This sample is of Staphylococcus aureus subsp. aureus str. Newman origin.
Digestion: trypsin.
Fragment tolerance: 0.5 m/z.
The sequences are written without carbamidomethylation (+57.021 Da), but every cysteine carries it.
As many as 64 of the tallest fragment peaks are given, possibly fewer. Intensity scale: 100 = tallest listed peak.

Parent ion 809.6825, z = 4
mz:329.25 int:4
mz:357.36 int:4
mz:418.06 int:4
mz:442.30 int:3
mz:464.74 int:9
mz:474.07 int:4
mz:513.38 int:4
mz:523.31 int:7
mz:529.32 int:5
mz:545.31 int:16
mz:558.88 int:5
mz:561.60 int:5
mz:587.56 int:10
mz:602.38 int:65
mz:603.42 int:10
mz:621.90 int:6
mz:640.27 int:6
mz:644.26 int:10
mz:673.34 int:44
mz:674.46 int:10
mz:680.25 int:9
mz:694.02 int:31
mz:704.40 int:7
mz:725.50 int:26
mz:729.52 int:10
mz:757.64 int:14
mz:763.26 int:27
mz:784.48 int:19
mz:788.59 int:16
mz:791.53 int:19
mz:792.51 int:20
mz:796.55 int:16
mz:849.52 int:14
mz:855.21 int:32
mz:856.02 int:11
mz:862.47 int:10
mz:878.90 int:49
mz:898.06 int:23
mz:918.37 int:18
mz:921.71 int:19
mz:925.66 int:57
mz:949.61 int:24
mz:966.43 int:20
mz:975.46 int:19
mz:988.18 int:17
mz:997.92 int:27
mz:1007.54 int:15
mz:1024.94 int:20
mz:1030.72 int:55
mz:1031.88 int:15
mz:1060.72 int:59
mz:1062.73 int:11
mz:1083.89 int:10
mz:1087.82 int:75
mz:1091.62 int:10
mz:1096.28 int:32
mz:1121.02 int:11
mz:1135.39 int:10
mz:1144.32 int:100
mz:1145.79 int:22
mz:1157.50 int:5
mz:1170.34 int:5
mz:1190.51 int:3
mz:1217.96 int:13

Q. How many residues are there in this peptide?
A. 31 amino acid residues.

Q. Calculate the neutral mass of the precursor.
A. Computed: 3234.701 Da. Method: (m/z − 1.00728) × 4.

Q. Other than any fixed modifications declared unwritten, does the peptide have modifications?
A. Modifications to report: none.

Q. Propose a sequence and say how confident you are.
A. KTYPEITLVAGNVATAEATKDLFEAGADIVK
Conf.: 99%
Close rivals: none

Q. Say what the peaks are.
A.
1144.32,b22^2+
1087.82,b21^2+
602.38,y6
1060.72,y21^2+
925.66,y18^2+
878.90,b25^3+
673.34,y7
855.21,b24^3+
1096.28,y22^2+
694.02,b13^2+
763.26,b22^3+
949.61,y9
898.06,b26^3+
1145.79,y23^2+
784.48,y8-H2O
921.71,b27^3+
975.46,y19^2+
545.31,y5
1217.96,b23^2+
1062.73,y10
587.56,b11^2+
729.52,b14^2+
674.46,y7 M+1
603.42,y6 M+1
523.31,b9^2+
558.88,b10^2+

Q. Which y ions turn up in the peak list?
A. y5, y6, y7, y9, y10, y18, y19, y21, y22 and y23.